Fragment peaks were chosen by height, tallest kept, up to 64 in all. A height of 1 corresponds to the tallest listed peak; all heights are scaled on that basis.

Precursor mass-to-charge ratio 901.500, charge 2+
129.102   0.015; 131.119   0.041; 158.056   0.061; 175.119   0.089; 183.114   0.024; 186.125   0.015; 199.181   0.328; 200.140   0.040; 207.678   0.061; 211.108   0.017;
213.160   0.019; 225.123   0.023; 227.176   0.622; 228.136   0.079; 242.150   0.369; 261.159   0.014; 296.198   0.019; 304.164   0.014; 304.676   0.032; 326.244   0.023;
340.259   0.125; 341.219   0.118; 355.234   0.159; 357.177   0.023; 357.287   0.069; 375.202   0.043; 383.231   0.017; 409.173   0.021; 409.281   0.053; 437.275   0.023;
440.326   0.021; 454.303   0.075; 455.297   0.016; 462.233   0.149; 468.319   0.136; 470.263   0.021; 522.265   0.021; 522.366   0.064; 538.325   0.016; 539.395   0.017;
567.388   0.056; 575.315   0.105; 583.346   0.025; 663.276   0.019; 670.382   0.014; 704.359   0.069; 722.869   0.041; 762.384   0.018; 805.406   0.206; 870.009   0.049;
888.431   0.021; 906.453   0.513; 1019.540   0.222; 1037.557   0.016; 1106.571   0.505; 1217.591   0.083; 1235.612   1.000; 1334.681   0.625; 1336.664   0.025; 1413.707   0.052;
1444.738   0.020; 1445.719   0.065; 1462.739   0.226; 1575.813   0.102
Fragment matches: 1235.612 -> y11, 1334.681 -> y12, 227.176 -> b2, 906.453 -> y8, 1106.571 -> y10, 242.150 -> int LQ, 199.181 -> a2, 1462.739 -> y13, 1019.540 -> y9, 805.406 -> y7, 355.234 -> int LLQ, 462.233 -> y4, 468.319 -> b4, 340.259 -> b3, 341.219 -> int LQV, 575.315 -> y5, 1575.813 -> y14, 175.119 -> y1, 1217.591 -> y11-H2O, 228.136 -> int QV, 454.303 -> int LLQV, 704.359 -> y6, 1445.719 -> y13-NH3, 567.388 -> b5, 375.202 -> y3, 722.869 -> y13-H2O 2+, 200.140 -> int QV-CO, 357.177 -> int QVE, 440.326 -> a4, 470.263 -> int LQVE, 1444.738 -> y13-H2O, 539.395 -> a5, 304.164 -> y2
Matches:
- LLLQVESLTTELSAER [0.99]
Mods: none; Cleavages seen: 14 of 15; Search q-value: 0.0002; Neutral mass: 1800.985 Da

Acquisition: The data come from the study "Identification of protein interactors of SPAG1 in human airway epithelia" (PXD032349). The sample comes from Homo sapiens. The proteins underwent trypsin digestion. The instrument in this experiment was Q Exactive HF; ions were fragmented by HCD.